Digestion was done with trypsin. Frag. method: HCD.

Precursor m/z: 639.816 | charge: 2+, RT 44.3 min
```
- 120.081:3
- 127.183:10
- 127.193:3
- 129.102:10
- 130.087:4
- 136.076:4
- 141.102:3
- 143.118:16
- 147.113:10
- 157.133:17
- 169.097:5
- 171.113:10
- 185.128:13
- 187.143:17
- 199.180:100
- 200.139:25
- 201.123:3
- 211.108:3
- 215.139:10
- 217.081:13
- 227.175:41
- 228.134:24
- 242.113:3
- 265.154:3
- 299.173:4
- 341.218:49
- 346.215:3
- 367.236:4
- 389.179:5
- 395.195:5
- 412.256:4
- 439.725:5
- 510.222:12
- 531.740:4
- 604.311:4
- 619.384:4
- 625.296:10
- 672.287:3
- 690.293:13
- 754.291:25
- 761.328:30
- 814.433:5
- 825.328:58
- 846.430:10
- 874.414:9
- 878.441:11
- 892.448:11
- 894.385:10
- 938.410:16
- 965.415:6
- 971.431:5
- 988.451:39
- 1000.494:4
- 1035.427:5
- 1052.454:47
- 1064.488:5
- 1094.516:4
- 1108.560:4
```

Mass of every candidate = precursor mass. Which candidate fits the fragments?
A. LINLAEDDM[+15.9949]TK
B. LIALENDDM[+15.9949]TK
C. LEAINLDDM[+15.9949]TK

Answer: A
Matches among the b and y ions: 9 for A, 5 for B and 3 for C.

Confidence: 0.99
Fragment matches: 129.102 = y1-H2O; 130.087 = y1-NH3; 147.113 = y1; 157.133 = internal LA-CO; 185.128 = internal LA; 199.180 = a2; 200.139 = internal IN-CO; 227.175 = b2; 228.134 = internal IN; 299.173 = internal NLA; 341.218 = b3; 395.195 = y3; 412.256 = internal INLA; 510.222 = y4; 690.293 = y6-CH4SO; 754.291 = y6; 761.328 = y7-CH4SO; 825.328 = y7; 874.414 = y8-CH4SO; 938.410 = y8; 988.451 = y9-CH4SO; 1035.427 = y9-NH3; 1052.454 = y9